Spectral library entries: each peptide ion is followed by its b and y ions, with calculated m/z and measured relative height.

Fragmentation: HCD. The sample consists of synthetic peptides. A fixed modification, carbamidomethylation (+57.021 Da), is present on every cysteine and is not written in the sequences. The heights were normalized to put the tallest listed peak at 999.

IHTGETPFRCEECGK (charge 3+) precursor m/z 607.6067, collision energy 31
(785.835 m/z, 999) = y13++
(251.150 m/z, 579) = b2
(735.311 m/z, 280) = y12++
(642.279 m/z, 120) = y10++
(364.165 m/z, 100) = y3
(591.755 m/z, 90) = y9++
(204.134 m/z, 80) = y2
(352.198 m/z, 60) = b3
(147.113 m/z, 50) = y1
(1182.503 m/z, 50) = y9
(854.364 m/z, 40) = y14++
(493.208 m/z, 30) = y4
(706.800 m/z, 30) = y11++
(782.281 m/z, 20) = y6
(729.328 m/z, 10) = b12++
(837.854 m/z, 10) = b14++

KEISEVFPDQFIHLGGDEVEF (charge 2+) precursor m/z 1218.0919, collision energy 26
(833.440 m/z, 999) = b7
(686.372 m/z, 699) = b6
(1135.552 m/z, 450) = b20++
(1071.031 m/z, 350) = b19++
(1002.453 m/z, 300) = y9
(371.229 m/z, 250) = b3
(587.304 m/z, 200) = b5
(956.976 m/z, 200) = b17++
(1021.497 m/z, 200) = b18++
(1045.520 m/z, 150) = b9
(458.261 m/z, 100) = b4
(752.310 m/z, 100) = y7
(865.394 m/z, 100) = y8
(258.145 m/z, 50) = b2
(842.441 m/z, 50) = b14++
(1115.537 m/z, 50) = y10

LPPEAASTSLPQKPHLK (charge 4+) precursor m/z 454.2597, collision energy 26
(424.261 m/z, 999) = y7++
(618.359 m/z, 659) = y11++
(508.277 m/z, 549) = b5
(847.515 m/z, 410) = y7
(574.843 m/z, 390) = y10++
(524.319 m/z, 320) = y9++
(211.144 m/z, 230) = b2
(535.298 m/z, 200) = y15+++
(579.314 m/z, 190) = b6
(494.309 m/z, 160) = y4
(437.239 m/z, 130) = b4
(480.803 m/z, 100) = y8++
(567.649 m/z, 90) = y16+++
(147.113 m/z, 70) = y1
(622.404 m/z, 60) = y5
(689.396 m/z, 60) = y13++
(260.197 m/z, 50) = y2
(653.878 m/z, 50) = y12++
(283.176 m/z, 40) = y7+++
(666.346 m/z, 30) = b7
(750.462 m/z, 30) = y6

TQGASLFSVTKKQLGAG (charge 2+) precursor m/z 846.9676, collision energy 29
(1135.647 m/z, 999) = y11
(230.114 m/z, 928) = b2
(988.579 m/z, 880) = y10
(745.422 m/z, 785) = b14++
(802.478 m/z, 714) = y8
(732.414 m/z, 690) = y15++
(287.135 m/z, 571) = b3
(1335.763 m/z, 500) = y13
(809.452 m/z, 476) = b16++
(1463.822 m/z, 452) = y15
(688.880 m/z, 404) = b13++
(1248.695 m/z, 404) = b12
(573.336 m/z, 380) = y6
(358.172 m/z, 333) = b4
(668.385 m/z, 285) = y13++
(701.430 m/z, 285) = y7
(773.933 m/z, 262) = b15++
(901.547 m/z, 214) = y9
(558.288 m/z, 190) = b6
(317.182 m/z, 166) = y4
(624.869 m/z, 143) = y12++
(703.904 m/z, 143) = y14++
(705.357 m/z, 119) = b7
(796.444 m/z, 119) = y16++
(1376.753 m/z, 119) = b13
(792.389 m/z, 95) = b8
(204.098 m/z, 71) = y3

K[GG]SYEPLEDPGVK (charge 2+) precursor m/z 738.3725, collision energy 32
(400.255 m/z, 999) = y4
(854.462 m/z, 460) = y8
(1146.568 m/z, 160) = y10
(622.283 m/z, 140) = b4
(1233.600 m/z, 110) = y11
(983.504 m/z, 80) = y9
(493.241 m/z, 70) = b3
(515.282 m/z, 70) = y5
(330.177 m/z, 60) = b2
(1076.490 m/z, 60) = b8
(147.113 m/z, 40) = y1
(644.325 m/z, 40) = y6
(246.181 m/z, 30) = y2
(303.203 m/z, 30) = y3
(757.409 m/z, 20) = y7
(832.420 m/z, 20) = b6
(961.463 m/z, 20) = b7
(1230.564 m/z, 10) = b10

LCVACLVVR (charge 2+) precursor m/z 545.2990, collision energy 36
(816.476 m/z, 999) = y7
(717.408 m/z, 909) = y6
(274.122 m/z, 410) = b2
(646.370 m/z, 300) = y5
(976.507 m/z, 220) = y8
(175.119 m/z, 140) = y1
(444.228 m/z, 90) = b4
(486.340 m/z, 90) = y4
(373.190 m/z, 80) = b3
(274.187 m/z, 60) = y2
(373.256 m/z, 60) = y3

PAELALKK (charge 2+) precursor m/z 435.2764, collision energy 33
(772.493 m/z, 999) = y7
(298.140 m/z, 599) = b3
(169.097 m/z, 579) = b2
(147.113 m/z, 569) = y1
(701.456 m/z, 529) = y6
(482.261 m/z, 370) = b5
(275.208 m/z, 360) = y2
(572.413 m/z, 270) = y5
(459.329 m/z, 250) = y4
(411.224 m/z, 230) = b4
(388.292 m/z, 210) = y3
(595.345 m/z, 70) = b6
(386.750 m/z, 20) = y7++
(723.440 m/z, 20) = b7

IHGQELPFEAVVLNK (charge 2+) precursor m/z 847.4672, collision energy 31
(251.150 m/z, 999) = b2
(678.357 m/z, 529) = b6
(1016.578 m/z, 440) = y9
(565.273 m/z, 410) = b5
(1443.784 m/z, 360) = y13
(261.156 m/z, 350) = y2
(374.240 m/z, 300) = y3
(790.925 m/z, 290) = y14++
(473.308 m/z, 230) = y4
(1122.558 m/z, 230) = b10
(561.783 m/z, 200) = b10++
(308.172 m/z, 190) = b3
(526.264 m/z, 190) = b9++
(1221.626 m/z, 160) = b11
(147.113 m/z, 130) = y1
(1320.695 m/z, 120) = b12
(436.230 m/z, 100) = b4
(1129.662 m/z, 100) = y10
(1258.704 m/z, 80) = y11
(572.377 m/z, 70) = y5
(1051.521 m/z, 70) = b9
(611.317 m/z, 40) = b11++
(772.456 m/z, 40) = y7
(922.478 m/z, 40) = b8
(388.208 m/z, 30) = b7++
(775.410 m/z, 30) = b7
(1386.763 m/z, 30) = y12
(1433.779 m/z, 30) = b13

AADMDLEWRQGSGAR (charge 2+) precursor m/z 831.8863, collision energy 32
(703.336 m/z, 999) = y12++
(580.302 m/z, 949) = y10++
(459.239 m/z, 360) = y8++
(175.119 m/z, 190) = y1
(258.108 m/z, 180) = b3
(575.290 m/z, 120) = y6
(760.849 m/z, 120) = y13++
(447.231 m/z, 60) = y5
(504.176 m/z, 50) = b5
(637.815 m/z, 50) = y11++
(1088.483 m/z, 30) = b9
(143.081 m/z, 20) = b2
(303.178 m/z, 20) = y3
(389.149 m/z, 20) = b4
(523.760 m/z, 20) = y9++
(746.303 m/z, 20) = b7
(917.470 m/z, 20) = y8